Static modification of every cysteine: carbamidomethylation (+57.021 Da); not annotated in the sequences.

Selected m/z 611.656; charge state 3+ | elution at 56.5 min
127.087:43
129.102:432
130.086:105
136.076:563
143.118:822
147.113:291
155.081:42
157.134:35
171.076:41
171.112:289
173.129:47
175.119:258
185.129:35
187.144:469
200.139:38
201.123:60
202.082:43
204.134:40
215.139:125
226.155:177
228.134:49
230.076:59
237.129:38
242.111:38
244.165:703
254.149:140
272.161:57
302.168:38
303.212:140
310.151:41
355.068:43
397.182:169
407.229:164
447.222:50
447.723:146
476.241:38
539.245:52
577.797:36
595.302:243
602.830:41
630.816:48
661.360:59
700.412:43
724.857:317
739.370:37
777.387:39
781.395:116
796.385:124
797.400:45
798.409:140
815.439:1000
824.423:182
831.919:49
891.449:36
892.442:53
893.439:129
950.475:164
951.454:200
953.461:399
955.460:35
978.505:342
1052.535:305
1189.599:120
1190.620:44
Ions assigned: 175.119 y1, 303.212 y2, 661.360 y5, 824.423 y6, 953.461 y7, 1052.535 y8, 1189.599 y9, 595.302 y9^2, 630.816 y10^2, 724.857 y12^2, 781.395 y13^2, 831.919 y14^2, 171.112 b2, 272.161 b3, 254.149 b3-H2O, 577.797 b11-H2O^2, 143.118 a2, 244.165 a3, 173.129 internal-IS-CO, 187.144 internal-IT-CO, 201.123 internal-IS, 215.139 internal-IT, 302.168 internal-TIS, 310.151 internal-TAH, 397.182 internal-STAH, 136.076 immonium Y
Candidates:
* GITISTAHVEYQTEKR [confident]
Backbone bonds with an ion: 11 of 15
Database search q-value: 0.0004
Order not shown by the fragments: G1-I2, S5-T6, Q12-E14

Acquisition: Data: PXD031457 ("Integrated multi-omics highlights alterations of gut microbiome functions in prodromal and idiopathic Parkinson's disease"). Sample conditions: organism: human gut metagenome; material: feces. Protease for the digest: trypsin. Spectrometer: Q Exactive HF.